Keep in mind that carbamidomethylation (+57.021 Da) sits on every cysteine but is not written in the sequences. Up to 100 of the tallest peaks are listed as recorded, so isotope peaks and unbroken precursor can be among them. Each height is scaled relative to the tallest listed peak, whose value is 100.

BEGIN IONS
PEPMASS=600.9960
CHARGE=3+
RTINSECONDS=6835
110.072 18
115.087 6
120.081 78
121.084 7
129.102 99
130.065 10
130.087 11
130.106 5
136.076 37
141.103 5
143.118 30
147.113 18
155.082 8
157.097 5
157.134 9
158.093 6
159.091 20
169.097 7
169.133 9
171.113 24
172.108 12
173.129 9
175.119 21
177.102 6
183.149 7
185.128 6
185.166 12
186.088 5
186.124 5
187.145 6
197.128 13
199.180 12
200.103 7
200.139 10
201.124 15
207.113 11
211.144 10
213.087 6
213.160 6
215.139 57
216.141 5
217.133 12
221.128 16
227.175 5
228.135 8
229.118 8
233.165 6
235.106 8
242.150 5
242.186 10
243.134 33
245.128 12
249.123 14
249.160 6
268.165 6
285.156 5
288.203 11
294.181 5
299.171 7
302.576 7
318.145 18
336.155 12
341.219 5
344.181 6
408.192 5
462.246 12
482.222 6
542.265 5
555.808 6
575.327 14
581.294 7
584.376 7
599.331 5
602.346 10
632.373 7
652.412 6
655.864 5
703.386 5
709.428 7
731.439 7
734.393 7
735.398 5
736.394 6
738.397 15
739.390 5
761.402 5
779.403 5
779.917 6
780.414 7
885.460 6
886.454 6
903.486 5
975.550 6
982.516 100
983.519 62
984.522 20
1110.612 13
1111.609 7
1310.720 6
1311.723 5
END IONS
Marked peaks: y1 +R (175.119) | y3 +TW (462.246) | y4 +I (575.327) | y5 +Y (738.397) | y6 +F (885.460) | y7 +P (982.516) | y8 +K (1110.612) | y8++ (555.808) | y10 +SL (1310.720) | y10++ (655.864) | y12++ +TF (779.917) | b2 +LE (243.134) | b3 +T (344.181) | y1-NH3 (158.093) | a2 (215.139) | int(TFS-H2O) (318.145) | int(TFS) (336.155) | int(PFY) (408.192) | Imm-F (120.081) | Imm-Y (136.076) | Imm-W (159.091) | Imm-F isotope (121.084) | a2 isotope (216.141) | y12++ isotope (780.414) | y7 isotope (983.519) | y7 2nd isotope (984.522) | y8 isotope (1111.609) | y10 isotope (1311.723)
Call: LETFSLKPFYITWR (0.99)
Modified residues: none; Monoisotopic mass: 1799.9610 Da; Explained intensity: 46%; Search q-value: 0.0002; Species: Tenebrio molitor; Measured neutral mass: 1799.966 Da; Order not shown by the fragments: L1-E2, S5-L6, T12-W13

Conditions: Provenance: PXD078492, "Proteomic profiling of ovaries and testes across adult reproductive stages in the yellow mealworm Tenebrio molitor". The sample comes from Tenebrio molitor. Experimental condition: material: ovary; time: 1 days post-eclosion. The proteins underwent trypsin digestion. Acquisition details: instrument Q Exactive HF, fragmentation HCD.